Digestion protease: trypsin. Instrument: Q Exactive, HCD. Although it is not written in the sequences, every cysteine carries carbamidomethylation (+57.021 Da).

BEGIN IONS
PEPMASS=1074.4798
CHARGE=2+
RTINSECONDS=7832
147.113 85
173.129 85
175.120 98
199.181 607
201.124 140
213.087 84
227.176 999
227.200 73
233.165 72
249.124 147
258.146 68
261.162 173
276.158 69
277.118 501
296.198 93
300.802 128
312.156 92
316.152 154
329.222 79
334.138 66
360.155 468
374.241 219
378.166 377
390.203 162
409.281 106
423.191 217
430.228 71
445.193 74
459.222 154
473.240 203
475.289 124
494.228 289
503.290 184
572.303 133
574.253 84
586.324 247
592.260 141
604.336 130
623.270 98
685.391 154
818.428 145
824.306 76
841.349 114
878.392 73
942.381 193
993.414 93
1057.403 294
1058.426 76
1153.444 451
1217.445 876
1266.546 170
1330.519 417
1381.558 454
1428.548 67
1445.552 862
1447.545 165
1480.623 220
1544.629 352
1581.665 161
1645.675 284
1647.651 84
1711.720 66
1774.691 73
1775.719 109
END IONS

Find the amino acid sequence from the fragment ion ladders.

Precursor neutral mass is 2146.945 Da (m/z 1074.4798, charge state 2+).

y ions: C-terminus first, starting mass water plus a proton (19.018):
y1 147.113: +128.095 = K
y2 276.158: +129.045 = E
y3 423.191: +147.033 = M(+15.99)
y4 494.228: +71.037 = A
y5 623.270: +129.042 = E
y(n) 841.349: +218.079 = a gap consistent with A + M(+15.99), or M + S
y(n) 942.381: +101.032 = T
y(n) 1057.403: +115.022 = D
y(n) 1217.445: +160.042 = C(+57.02)
y(n) 1330.519: +113.074 = L/I
y(n) 1445.552: +115.033 = D
y(n) 1544.629: +99.077 = V
y(n) 1645.675: +101.046 = T
Gap between the last y ion and the whole peptide (MH+): 502.28 = residues not identified by this step

b series, read from the N-terminus, starting from a proton (1.007):
b2 227.176: +226.169 = a gap consistent with L/I + L/I
b3 374.241: +147.065 = F
b4 503.290: +129.049 = E
b5 604.336: +101.046 = T
b7 818.428: +214.092 = a gap consistent with D + V

Combined: <gap 226.169>FETVDLCDT<gap 218.079>EAM(+15.99)EK. These steps give only the mass of each gap. L = Leu or Ile.

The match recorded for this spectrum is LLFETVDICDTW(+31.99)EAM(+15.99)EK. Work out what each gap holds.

The gap of 226.169 is LL, calculated 226.168.
The gap of 218.079 is W(+31.99), calculated 218.069.
The peptide's calculated mass is 2146.944 Da.

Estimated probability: 0.90
Annotation:
227.18 → b(2)
1217.45 → y(9)
1445.55 → y(11)
199.18 → a(2)
277.12 → int. FE
360.16 → int. FET-H2O
1381.56 → y(11)-CH4SO
1153.44 → y(9)-CH4SO
1330.52 → y(10)
378.17 → int. FET
1544.63 → y(12)
1057.40 → y(8)
494.23 → y(4)
1645.68 → y(13)
586.32 → b(5)-H2O
1480.62 → y(12)-CH4SO
374.24 → b(3)
423.19 → y(3)
942.38 → y(7)
503.29 → b(4)
261.16 → int. LF
390.20 → int. LFE
1581.67 → y(13)-CH4SO
316.15 → int. TVD
685.39 → b(6)-H2O
249.12 → int. FE-CO
818.43 → b(7)
201.12 → int. TV
604.34 → b(5)
475.29 → a(4)
841.35 → y(6)
623.27 → y(5)
993.41 → y(8)-CH4SO
147.11 → y(1)
173.13 → int. TV-CO
824.31 → y(6)-NH3
445.19 → int. ETVD
1774.69 → y(14)
878.39 → y(7)-CH4SO
233.17 → int. LF-CO
430.23 → y(4)-CH4SO
276.16 → y(2)
258.15 → y(2)-H2O
1428.55 → y(11)-NH3